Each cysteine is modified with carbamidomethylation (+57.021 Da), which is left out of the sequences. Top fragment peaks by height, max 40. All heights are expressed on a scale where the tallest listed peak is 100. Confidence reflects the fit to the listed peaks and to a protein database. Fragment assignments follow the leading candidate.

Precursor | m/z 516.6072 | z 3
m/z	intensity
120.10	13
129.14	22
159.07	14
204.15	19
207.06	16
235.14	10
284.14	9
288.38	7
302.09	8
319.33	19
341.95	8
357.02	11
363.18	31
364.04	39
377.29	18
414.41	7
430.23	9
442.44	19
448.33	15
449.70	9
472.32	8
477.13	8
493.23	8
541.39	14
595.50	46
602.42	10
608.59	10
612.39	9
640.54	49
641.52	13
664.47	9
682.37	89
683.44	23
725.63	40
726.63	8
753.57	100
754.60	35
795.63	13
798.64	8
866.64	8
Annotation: immonium F at 120.10, y(1)-H2O at 129.14, y(2) at 204.15, y(3)-NH3 at 302.09, y(3) at 319.33, y(6)^2 at 341.95, b(7)^2 at 377.29, y(4)-H2O at 430.23, y(4) at 448.33, y(5) at 595.50, a(6) at 612.39, b(6) at 640.54, b(6) isotope at 641.52, y(6) at 682.37, y(6) isotope at 683.44, b(7) at 753.57, b(7) isotope at 754.60, y(7) at 795.63, b(8) at 866.64
Candidate: SIRPEGLISFEDGK
Estimated probability: 0.99
Modifications: none
Theoretical neutral mass: 1546.7991 Da
Precursor error: +0.4 ppm
Matched intensity: 63%
Bonds covered: 7 of 13
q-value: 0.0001
Protein's organism: Methylorubrum extorquens
Order not fixed by the main ion series: S1-G6, G13-K14

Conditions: The sample under study is from Methylorubrum extorquens PA1. Recorded for this sample: strain: PA1; material: bacterial cells. Proteolysis: trypsin. The peptide ions were fragmented by HCD; the mass spectrometer was Orbitrap Fusion. The fragment scans are low resolution (about ±0.5 m/z).